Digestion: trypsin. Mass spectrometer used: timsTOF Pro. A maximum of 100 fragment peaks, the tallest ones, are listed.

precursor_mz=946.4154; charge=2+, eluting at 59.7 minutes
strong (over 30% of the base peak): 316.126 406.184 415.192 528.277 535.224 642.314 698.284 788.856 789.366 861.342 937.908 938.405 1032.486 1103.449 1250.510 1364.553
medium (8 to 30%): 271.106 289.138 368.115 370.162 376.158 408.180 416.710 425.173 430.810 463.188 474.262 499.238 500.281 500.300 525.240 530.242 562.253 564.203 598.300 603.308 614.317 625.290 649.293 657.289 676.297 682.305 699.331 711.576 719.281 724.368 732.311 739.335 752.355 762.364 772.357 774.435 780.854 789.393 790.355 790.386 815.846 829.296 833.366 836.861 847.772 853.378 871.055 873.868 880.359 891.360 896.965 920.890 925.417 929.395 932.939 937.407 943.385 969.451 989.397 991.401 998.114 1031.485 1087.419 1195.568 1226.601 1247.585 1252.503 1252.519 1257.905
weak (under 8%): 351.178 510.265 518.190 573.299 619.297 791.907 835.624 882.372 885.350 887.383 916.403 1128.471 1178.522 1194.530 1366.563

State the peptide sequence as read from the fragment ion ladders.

Precursor m/z = 946.4154, charge = 2+, neutral mass = 1890.816 Da.

The y ions, taken from the C-terminus, build up from water plus a proton (19.018):
y? 406.184: +387.166 = residues left unassigned
y? 535.224: +129.040 = E
y? 698.284: +163.060 = Y
y? 861.342: +163.058 = Y
y? 989.397: +128.055 = Q
y? 1103.449: +114.052 = N
y? 1250.510: +147.061 = F
y? 1364.553: +114.043 = N
The whole peptide (MH+) lies 527.27 above the last y ion, matching residues left unassigned

b series (read from the N-terminus; start 1.007, a proton):
b2 316.126: +315.119 = a gap that fits E + W (order open)
b3 415.192: +99.066 = V
b4 528.277: +113.085 = L/I
b5 642.314: +114.037 = N
b6 789.393: +147.079 = F
b8 1031.485: +242.092 = a gap that fits N + Q (order open)
b9 1194.530: +163.045 = Y

These singly charged ions give only part of the sequence: <gap 315.119>VLNFNQYYE<gap 387.166>. L is written for L/I.

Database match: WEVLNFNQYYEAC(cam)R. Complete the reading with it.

315.119 = WE (calculated 315.122)
387.166 = AC(cam)R (calculated 387.169)
Its calculated mass is 1890.836 Da, and the precursor gives 1890.816.

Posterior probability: 0.99
Interpreted peaks: 316.126 (b2), 376.158 (internal NFN), 406.184 (y3), 415.192 (b3), 500.281 (a4), 510.265 (b4-H2O), 518.190 (y4-NH3), 528.277 (b4), 535.224 (y4), 625.290 (b5-NH3), 642.314 (b5), 698.284 (y5), 739.335 (y11 2+), 772.357 (b6-NH3), 788.856 (y12 2+), 789.393 (b6), 853.378 (y13 2+), 861.342 (y6), 937.407 (prec-H2O 2+), 937.908 (prec-NH3 2+), 938.405 (prec-NH3 2+ isotope), 989.397 (y7), 1031.485 (b8), 1103.449 (y8), 1194.530 (b9), 1250.510 (y9), 1364.553 (y10)